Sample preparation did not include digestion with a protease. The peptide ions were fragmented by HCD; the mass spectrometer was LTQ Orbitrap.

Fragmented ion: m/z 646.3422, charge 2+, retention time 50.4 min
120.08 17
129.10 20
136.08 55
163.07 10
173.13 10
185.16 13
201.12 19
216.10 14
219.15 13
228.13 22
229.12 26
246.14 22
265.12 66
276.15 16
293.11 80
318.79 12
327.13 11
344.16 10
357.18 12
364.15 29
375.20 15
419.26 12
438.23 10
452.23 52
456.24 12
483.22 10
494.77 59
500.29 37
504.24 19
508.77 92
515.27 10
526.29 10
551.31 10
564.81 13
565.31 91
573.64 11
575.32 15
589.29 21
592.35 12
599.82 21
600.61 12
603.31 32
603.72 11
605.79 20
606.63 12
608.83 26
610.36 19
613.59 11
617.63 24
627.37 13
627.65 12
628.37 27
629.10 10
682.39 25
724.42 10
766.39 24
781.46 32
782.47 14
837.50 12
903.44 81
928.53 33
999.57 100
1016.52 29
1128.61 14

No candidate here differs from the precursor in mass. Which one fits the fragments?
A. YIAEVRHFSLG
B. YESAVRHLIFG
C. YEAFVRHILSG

Answer: C
Series b and y, matched ions: 6 for A, 6 for B and 19 for C.

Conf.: 99%
Assigned peaks: y(9) at 999.57, b(8)²⁺ at 508.77, b(9)²⁺ at 565.31, b(7) at 903.44, b(2) at 293.11, a(2) at 265.12, immonium Y at 136.08, b(7)²⁺ at 452.23, y(9)²⁺ at 500.29, y(8) at 928.53, y(7) at 781.46, b(3) at 364.15, b(8) at 1016.52, b(10)²⁺ at 608.83, y(6) at 682.39, b(6) at 766.39, b(10)-H2O²⁺ at 599.82, internal LS at 201.12, immonium F at 120.08, y(3) at 276.15, y(10) at 1128.61, y(10)²⁺ at 564.81, y(5) at 526.29, internal LS-CO at 173.13, y(2) at 163.07